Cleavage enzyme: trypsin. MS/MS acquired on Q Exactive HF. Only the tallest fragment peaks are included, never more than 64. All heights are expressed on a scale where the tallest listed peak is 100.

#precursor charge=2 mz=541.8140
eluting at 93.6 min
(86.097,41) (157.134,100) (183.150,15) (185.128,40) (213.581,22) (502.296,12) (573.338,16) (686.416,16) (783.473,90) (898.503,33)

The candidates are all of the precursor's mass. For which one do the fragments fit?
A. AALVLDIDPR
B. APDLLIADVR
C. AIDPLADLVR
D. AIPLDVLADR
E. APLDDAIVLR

Option C, AIDPLADLVR. Counting the matched b and y ions gives 0 for A, 2 for B, 6 for C, 3 for D and 1 for E.

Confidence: 0.99
Peak labels: Imm-L/I (86.097), a2 (157.134), b2 (185.128), y4 (502.296), y5 (573.338), y6 (686.416), y7 (783.473), y8 (898.503)